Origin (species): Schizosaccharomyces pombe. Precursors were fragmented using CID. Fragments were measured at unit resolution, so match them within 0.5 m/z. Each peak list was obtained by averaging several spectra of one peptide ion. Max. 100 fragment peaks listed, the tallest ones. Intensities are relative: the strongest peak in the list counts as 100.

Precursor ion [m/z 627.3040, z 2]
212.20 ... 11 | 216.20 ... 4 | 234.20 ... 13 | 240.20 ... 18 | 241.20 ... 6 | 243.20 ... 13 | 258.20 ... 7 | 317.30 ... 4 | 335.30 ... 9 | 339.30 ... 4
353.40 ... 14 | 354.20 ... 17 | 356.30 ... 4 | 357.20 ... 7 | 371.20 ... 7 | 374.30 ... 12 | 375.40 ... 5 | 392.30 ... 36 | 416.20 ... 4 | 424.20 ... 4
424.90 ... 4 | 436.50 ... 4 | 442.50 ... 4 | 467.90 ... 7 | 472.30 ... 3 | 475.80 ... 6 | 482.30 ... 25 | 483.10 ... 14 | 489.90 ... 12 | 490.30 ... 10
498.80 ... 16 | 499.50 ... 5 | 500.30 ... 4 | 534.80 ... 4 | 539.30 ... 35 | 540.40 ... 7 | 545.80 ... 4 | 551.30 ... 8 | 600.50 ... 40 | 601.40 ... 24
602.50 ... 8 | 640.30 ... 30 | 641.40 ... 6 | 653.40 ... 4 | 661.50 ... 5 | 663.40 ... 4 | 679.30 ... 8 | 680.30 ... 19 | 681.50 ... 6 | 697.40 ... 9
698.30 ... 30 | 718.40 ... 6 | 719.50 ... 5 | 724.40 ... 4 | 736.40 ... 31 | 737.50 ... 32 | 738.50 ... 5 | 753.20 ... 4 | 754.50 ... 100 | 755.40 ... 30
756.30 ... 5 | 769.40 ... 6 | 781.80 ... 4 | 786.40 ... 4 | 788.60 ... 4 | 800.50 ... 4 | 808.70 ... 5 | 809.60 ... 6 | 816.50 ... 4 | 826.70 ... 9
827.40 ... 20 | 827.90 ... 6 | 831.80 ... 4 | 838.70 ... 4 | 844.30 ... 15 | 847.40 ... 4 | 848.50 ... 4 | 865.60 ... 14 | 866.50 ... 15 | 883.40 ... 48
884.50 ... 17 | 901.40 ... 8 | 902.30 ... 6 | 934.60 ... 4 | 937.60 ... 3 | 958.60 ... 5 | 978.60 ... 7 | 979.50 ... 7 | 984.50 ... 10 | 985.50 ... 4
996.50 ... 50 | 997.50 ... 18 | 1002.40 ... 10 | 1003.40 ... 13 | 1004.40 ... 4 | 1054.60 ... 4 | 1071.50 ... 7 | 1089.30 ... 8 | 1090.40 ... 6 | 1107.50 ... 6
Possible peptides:
* QELENTFGTSK (prob. 99%)
Modifications: none; Monoisotopic mass: 1252.5935 Da; Intensity explained: 53%; From protein: SDO1-like protein C21C3.19 (SPBC21C3.19, Q9P7K6); Location: 69-79; Protein's organism: Schizosaccharomyces pombe; Residues the ladder does not order: Q1-E2, S10-K11
Explained peaks: y2-18 at 216.20, y2 at 234.20, b2-18 at 240.20, b2 at 258.20, y3 at 335.30, b3-17 at 354.20, b3 at 371.20, y4-18 at 374.30, y4 at 392.30, a4 at 472.30, b4-18 at 482.30, y9-18(2+) at 489.90, y9(2+) at 498.80, y5 at 539.30, y5+i at 540.40, y6 at 640.30, y6+i at 641.40, b6-18 at 697.40, b6-17 at 698.30, y7 at 754.50, y7+i at 755.40, b7-18 at 844.30, y8 at 883.40, y8+i at 884.50, b8-18 at 901.40, y9-17 at 979.50, y9 at 996.50, y9+i at 997.50, b9-18 at 1002.40, b9-17 at 1003.40, b9-17+i at 1004.40